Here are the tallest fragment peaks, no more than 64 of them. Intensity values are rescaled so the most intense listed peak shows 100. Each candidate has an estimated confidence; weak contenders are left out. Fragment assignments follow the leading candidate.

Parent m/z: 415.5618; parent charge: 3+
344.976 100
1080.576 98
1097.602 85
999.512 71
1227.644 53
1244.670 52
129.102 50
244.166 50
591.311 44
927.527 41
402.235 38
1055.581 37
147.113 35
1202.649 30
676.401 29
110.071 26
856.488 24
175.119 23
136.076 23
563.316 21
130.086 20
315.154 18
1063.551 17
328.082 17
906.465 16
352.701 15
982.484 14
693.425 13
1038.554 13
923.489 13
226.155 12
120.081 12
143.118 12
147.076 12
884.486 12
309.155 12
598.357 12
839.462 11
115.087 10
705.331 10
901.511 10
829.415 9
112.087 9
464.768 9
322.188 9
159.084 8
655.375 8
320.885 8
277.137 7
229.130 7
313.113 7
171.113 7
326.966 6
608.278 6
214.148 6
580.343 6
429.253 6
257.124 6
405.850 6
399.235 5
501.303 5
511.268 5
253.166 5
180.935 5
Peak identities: 1244.670 = parent; 676.401 = b6-H2O; 906.465 = b8-NH3; 923.489 = b8; 226.155 = b3-H2O^2+; 120.081 = imm. F; 705.331 = y6; 112.087 = imm. R-NH3; 322.188 = y2; 608.278 = y5
Possible identities:
#1 RRRAPGNDRF, probability 0.90
Modifications: none | Share of listed intensity explained: 12% | Bond coverage: 3 of 9 | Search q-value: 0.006 | Protein: Dedicator of cytokinesis protein 8 (DOCK8, Q8NF50) | Species: Homo sapiens | Observed mass: 1243.664 Da

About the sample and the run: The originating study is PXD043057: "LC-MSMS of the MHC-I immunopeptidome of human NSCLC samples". The sample was obtained from Homo sapiens. Conditions of this sample: material: lung tumor tissue; clinical group: non-small cell lung carcinoma; extract: MHC class I immunoprecipitation (W6/32), eluted peptides. These are peptides measured without any protease digest. The peptides were measured on orbitrap.